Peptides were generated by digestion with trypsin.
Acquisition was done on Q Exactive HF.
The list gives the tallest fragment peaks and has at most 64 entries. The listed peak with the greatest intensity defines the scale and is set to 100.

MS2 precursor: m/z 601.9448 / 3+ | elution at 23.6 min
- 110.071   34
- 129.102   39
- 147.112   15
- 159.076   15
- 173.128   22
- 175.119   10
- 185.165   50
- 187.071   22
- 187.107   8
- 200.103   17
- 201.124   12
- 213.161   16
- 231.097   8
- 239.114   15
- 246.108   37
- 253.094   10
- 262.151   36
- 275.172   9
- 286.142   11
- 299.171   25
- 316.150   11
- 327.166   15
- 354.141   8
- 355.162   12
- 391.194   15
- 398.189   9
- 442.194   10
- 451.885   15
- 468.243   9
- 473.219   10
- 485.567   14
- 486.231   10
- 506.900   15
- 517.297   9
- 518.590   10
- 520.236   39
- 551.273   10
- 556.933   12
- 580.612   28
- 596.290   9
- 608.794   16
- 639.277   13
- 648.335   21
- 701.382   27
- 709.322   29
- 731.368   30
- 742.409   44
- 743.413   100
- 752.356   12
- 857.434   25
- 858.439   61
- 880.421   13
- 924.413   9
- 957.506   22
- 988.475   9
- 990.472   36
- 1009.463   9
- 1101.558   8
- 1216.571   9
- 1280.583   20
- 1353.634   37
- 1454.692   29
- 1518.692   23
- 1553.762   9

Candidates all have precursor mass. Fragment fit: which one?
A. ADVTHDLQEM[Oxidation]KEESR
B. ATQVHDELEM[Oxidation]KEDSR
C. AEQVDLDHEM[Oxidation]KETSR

Selected: A, ADVTHDLQEM[Oxidation]KEESR.

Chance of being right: 0.99
Fragment matches:
m/z 110.071: immonium H
m/z 159.076: a2
m/z 175.119: y1
m/z 187.071: b2
m/z 262.151: y2
m/z 286.142: b3
m/z 316.150: int. DVT
m/z 354.141: int. THD
m/z 391.194: y3
m/z 398.189: y6++
m/z 506.900: y12+++
m/z 520.236: y4
m/z 580.612: p-CH4SO+++
m/z 639.277: b6
m/z 648.335: y5
m/z 709.322: y11++
m/z 731.368: y6-CH4SO
m/z 752.356: b7
m/z 880.421: b8
m/z 924.413: y7
m/z 988.475: y8-CH4SO
m/z 1009.463: b9
m/z 1101.558: y9-CH4SO
m/z 1280.583: y10
m/z 1454.692: y12-CH4SO
m/z 1518.692: y12
m/z 1553.762: y13-CH4SO